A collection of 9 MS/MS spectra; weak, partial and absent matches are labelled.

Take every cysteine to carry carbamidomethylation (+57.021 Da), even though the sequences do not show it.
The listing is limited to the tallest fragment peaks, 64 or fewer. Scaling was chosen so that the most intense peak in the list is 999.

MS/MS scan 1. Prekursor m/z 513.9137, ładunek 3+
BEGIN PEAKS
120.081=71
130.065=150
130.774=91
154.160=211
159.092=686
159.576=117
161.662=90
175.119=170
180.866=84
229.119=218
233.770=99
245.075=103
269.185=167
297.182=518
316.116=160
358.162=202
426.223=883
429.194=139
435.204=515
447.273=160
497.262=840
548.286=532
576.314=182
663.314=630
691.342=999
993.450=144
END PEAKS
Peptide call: no reliable match

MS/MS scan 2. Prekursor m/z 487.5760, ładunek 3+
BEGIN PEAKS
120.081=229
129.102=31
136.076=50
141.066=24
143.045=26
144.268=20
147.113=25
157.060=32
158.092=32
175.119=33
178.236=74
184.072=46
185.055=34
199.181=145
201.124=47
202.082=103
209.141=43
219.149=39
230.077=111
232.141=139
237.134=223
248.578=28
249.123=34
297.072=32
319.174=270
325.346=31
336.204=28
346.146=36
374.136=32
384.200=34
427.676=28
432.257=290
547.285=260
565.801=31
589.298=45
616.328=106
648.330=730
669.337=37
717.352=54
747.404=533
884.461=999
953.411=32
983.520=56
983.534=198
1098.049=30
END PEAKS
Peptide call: no confident match

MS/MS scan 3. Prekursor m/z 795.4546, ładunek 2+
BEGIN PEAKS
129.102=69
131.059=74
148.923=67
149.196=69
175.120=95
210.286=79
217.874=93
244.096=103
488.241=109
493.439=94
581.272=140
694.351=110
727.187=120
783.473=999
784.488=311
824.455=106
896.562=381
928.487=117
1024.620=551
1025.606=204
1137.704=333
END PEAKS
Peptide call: no confident match

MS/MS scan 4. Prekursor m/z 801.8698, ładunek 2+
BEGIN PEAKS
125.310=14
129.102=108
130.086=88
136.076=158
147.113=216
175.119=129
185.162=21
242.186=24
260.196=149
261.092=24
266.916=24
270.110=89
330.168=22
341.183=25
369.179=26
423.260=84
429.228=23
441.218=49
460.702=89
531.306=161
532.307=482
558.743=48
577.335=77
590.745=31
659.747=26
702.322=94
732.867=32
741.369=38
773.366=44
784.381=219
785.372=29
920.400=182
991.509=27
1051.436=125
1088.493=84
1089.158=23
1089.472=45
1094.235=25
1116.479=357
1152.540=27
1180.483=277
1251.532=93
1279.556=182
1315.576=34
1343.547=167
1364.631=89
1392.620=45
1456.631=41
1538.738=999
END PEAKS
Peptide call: GMLREDAM(ox)MEYLK (high)
Interpreted peaks: 147.113 = y1 | 260.196 = y2 | 423.260 = y3 | 702.322 = b6 | 773.366 = b7 | 920.400 = b8 | 460.702 = b8²⁺ | 1051.436 = b9 | 1180.483 = b10 | 590.745 = b10²⁺ | 1343.547 = b11 | 1456.631 = b12 | 129.102 = y1-H2O | 130.086 = y1-NH3 | 242.186 = y2-H2O | 1116.479 = b10-CH4SO | 136.076 = imm(Y)

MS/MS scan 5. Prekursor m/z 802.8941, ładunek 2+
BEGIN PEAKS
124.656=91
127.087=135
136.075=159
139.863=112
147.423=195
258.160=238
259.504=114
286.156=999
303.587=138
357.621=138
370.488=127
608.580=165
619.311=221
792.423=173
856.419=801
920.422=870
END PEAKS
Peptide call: VWISQAPGM(ox)PM(ox)VEK (low)
Interpreted peaks: 619.311 = y5 | 920.422 = y8 | 286.156 = b2 | 856.419 = y8-CH4SO | 258.160 = a2

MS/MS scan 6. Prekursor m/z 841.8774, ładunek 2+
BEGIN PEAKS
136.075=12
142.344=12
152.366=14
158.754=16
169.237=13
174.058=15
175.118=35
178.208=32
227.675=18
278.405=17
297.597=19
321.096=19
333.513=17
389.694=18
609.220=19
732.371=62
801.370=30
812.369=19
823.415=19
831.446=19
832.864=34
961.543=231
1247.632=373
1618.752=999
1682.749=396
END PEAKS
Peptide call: (ac)-MM(ox)DGNDLVTETSRR (medium); else (ac)-M(ox)MDGNDLVTETSRR (very low)
These differ only in where the modification sits.
Interpreted peaks, taking the likeliest candidate: 175.118 = y1 | 961.543 = y8 | 1247.632 = y11 | 174.058 = b1 | 321.096 = b2 | 732.371 = y6-NH3 | 832.864 = precursor-H2O²⁺ | 1682.749 = precursor

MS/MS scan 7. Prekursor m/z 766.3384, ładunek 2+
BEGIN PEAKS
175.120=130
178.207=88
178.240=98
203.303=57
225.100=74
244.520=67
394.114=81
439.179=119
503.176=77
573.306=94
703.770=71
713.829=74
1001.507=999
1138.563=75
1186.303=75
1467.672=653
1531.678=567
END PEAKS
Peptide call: M(ox)MDHPTMVPVSDR (medium); else MM(ox)DHPTMVPVSDR (very low)
These differ only in where the modification sits.
Interpreted peaks, taking the likeliest candidate: 175.120 = y1 | 573.306 = y5 | 1001.507 = y9 | 1138.563 = y10 | 394.114 = b3 | 1531.678 = precursor

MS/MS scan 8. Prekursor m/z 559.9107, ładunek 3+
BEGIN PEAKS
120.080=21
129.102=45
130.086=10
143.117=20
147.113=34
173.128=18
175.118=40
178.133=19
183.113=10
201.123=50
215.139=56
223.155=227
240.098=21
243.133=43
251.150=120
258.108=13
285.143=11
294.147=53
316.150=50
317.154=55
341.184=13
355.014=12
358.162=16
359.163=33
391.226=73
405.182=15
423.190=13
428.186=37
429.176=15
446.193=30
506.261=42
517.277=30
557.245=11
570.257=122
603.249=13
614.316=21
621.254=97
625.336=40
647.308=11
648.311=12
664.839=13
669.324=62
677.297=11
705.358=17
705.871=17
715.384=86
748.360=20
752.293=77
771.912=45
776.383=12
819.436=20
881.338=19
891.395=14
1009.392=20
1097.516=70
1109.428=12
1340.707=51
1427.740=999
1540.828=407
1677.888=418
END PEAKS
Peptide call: KM(ox)ESEMEQVFEM(ox)K (fairly high)
Interpreted peaks: 147.113 = y1 | 294.147 = y2 | 423.190 = y3 | 570.257 = y4 | 669.324 = y5 | 405.182 = b3 | 621.254 = b5 | 752.293 = b6 | 881.338 = b7 | 1009.392 = b8 | 129.102 = y1-H2O | 130.086 = y1-NH3 | 506.261 = y4-CH4SO | 603.249 = b5-H2O | 120.080 = imm(F)

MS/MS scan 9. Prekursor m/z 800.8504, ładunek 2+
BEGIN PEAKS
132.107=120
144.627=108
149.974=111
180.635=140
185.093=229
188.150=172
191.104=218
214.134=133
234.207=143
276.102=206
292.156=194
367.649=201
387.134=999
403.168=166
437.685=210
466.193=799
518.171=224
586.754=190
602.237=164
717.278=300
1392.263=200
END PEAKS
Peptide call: QM(ox)QMQAASGASTTTTA (low)
Interpreted peaks: 191.104 = y2 | 292.156 = y3 | 276.102 = b2 | 387.134 = b3-NH3 | 518.171 = b4-NH3 | 717.278 = b6-NH3

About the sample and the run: The study covers Spodoptera frugiperda and Trichoplusia ni. The digest was prepared with trypsin. Charge deconvolution was applied to those fragments whose charge was readable.